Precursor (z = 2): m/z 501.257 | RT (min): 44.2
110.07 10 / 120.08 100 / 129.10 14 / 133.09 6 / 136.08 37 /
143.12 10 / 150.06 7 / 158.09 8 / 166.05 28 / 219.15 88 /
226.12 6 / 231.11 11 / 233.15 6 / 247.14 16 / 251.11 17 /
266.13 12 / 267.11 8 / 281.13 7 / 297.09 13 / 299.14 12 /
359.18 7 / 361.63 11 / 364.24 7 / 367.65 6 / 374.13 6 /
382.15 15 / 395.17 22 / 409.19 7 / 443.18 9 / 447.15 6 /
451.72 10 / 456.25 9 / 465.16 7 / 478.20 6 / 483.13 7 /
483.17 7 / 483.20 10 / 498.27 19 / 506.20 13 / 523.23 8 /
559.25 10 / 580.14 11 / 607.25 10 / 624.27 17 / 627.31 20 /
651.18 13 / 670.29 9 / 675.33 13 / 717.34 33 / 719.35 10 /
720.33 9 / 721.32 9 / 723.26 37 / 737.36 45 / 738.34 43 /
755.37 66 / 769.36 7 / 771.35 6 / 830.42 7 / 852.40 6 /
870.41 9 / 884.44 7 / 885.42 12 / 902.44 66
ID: VFQEHQTL
Match confidence: firm
Mods: none; Elemental formula: C45H68N12O14; Cleavages seen: 6 of 7; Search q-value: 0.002; From protein: Src substrate cortactin (CTTN, Q14247); Protein's organism: Homo sapiens
Ion assignments:
- 120.08: imm(F)
- 219.15: a2+
- 902.44: y7+
- 755.37: y6+
- 737.36: y6-H2O+
- 738.34: y6-NH3+
- 395.17: internal-QEH
- 627.31: y5+
- 498.27: y4+
- 624.27: b5-NH3+
- 247.14: b2+
- 266.13: internal-HQ
- 885.42: y7-NH3+
- 110.07: imm(H)
- 451.72: y7++
- 870.41: b7+
- 267.11: internal-EH
- 523.23: internal-QEHQ
- 884.44: y7-H2O+
- 769.36: b6+
- 852.40: b7-H2O+
- 233.15: y2+

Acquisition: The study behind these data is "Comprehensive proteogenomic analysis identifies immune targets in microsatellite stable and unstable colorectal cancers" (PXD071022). The origin of the sample is Homo sapiens. Sample conditions: material: primary tumor tissue (sigmoid colon); clinical group: colon adenocarcinoma; extract: HLA class I peptides (W6/32 immunoprecipitation). These are peptides measured without any protease digest. Mass spectrometer used: Orbitrap Ascend.